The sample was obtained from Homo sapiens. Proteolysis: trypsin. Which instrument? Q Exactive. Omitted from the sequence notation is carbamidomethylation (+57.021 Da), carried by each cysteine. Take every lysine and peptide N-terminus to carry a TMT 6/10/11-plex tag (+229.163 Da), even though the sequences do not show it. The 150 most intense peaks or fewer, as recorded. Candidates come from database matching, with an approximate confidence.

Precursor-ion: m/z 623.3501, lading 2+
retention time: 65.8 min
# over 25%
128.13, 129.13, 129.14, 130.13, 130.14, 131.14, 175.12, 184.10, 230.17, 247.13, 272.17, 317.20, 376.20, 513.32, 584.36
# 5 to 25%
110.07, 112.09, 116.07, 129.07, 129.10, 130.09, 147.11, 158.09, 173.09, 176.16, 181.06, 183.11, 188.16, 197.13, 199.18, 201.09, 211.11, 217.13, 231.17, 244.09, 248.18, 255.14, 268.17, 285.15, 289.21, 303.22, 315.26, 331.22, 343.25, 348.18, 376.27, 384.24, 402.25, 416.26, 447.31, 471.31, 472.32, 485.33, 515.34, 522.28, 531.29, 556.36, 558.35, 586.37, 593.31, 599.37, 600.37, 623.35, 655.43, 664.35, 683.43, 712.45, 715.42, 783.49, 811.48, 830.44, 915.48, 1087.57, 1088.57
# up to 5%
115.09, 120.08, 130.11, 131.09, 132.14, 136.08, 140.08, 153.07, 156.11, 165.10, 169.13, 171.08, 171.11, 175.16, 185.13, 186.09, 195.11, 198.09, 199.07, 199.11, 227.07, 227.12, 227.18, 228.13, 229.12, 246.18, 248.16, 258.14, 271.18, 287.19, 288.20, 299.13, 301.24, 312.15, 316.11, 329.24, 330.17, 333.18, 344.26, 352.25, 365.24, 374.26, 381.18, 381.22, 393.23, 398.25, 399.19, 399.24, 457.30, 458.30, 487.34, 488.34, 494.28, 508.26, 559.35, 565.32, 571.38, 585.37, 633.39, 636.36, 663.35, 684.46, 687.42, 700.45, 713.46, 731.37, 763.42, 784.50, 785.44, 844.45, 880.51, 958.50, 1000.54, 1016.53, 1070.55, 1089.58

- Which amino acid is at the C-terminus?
  R, that is, arginine.

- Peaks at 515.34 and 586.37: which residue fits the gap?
  They sit 71.03 apart, and that matches alanine (A) (residue mass 71.04).

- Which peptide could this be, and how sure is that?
  TALAEDQLR
How sure: strong, 90%

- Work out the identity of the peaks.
  Imm-R-NH3: 112.09
tag reporter: 128.13
tag reporter: 129.13
tag reporter: 129.14
tag reporter: 130.13
tag reporter: 130.14
tag reporter: 131.14
tag reporter 13C: 132.14
y1-NH3: 158.09
y1: 175.12
tag ion: 230.17
tag ion 13C: 231.17
y2-NH3: 271.18
y2: 288.20
a1: 303.22
b1: 331.22
a2: 374.26
b2-H2O: 384.24
y3-H2O: 398.25
y3-NH3: 399.24
b2: 402.25
y3: 416.26
a3: 487.34
b3: 515.34
y4: 531.29
b4: 586.37
precursor++: 623.35
a5: 687.42
b5: 715.42
y6: 731.37
b6: 830.44
y7: 844.45
y8: 915.48
b7: 958.50

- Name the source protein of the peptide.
  GRIP and coiled-coil domain-containing protein 1 (GCC1, Q96CN9), residues 345 to 353.

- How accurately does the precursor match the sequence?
  Against the calculated m/z of 623.3537, the error is -5.7 ppm.

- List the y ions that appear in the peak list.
  y1, y2, y3, y4, y6, y7 and y8.

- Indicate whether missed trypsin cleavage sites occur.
  Missed sites: 0.